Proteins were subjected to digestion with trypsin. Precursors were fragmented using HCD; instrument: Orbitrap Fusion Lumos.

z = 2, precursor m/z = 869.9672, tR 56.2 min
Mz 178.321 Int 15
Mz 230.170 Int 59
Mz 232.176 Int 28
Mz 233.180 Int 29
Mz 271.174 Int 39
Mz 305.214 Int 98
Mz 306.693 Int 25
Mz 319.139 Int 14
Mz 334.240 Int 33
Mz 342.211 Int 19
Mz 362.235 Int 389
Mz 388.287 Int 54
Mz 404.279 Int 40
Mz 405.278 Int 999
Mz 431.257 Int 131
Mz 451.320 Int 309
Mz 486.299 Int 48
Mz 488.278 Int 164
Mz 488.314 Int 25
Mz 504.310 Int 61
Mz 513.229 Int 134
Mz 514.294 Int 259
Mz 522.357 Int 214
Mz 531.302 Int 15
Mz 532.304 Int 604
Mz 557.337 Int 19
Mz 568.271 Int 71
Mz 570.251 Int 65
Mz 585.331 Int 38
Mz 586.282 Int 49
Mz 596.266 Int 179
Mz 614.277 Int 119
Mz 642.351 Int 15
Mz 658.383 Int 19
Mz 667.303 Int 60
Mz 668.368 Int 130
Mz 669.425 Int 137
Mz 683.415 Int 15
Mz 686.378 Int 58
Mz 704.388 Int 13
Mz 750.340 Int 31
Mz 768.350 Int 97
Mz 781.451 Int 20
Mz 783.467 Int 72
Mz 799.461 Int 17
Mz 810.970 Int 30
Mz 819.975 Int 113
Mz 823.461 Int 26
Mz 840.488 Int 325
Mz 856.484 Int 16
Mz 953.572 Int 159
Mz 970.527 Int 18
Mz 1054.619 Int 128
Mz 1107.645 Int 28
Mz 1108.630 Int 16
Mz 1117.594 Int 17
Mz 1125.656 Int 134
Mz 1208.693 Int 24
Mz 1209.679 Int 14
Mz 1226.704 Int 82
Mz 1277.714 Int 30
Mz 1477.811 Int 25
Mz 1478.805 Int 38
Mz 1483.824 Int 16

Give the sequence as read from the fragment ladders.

The precursor at m/z 869.9672 with charge 2+ has a neutral mass of 1737.920 Da.

y series (read from the C-terminus; start 19.018, water plus a proton):
y1 451.320: +432.302 = K(+304.21)
y2 522.357: +71.037 = A
y3 669.425: +147.068 = F
y4 783.467: +114.042 = N
y5 840.488: +57.021 = G
y6 953.572: +113.084 = L/I
y7 1054.619: +101.047 = T
y8 1125.656: +71.037 = A
y9 1226.704: +101.048 = T
Gap between the last y ion and the whole peptide (MH+): 512.22 = a gap (residues unknown)

b ladder from the N-terminus, baseline proton = 1.007:
b1 362.235: +361.228 = G with the terminal +304.21
b2 513.229: +150.994 = C(+47.98)
b3 614.277: +101.048 = T

It matches (+304.21)-GC(+47.98)TATLGNFAK(+304.21), which is 1737.922 Da by calculation. Telling L from I takes more than these masses.

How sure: 90%
Ion assignments: 451.320 y1; 522.357 y2; 669.425 y3; 783.467 y4; 840.488 y5; 953.572 y6; 1054.619 y7; 1125.656 y8; 1226.704 y9; 362.235 b1; 513.229 b2; 614.277 b3; 823.461 y5-NH3; 1107.645 y8-H2O; 1108.630 y8-NH3; 1208.693 y9-H2O; 1209.679 y9-NH3; 596.266 b3-H2O; 667.303 b4-H2O; 768.350 b5-H2O; 334.240 a1; 586.282 a3; 319.139 int(GNF); 305.214 whole tag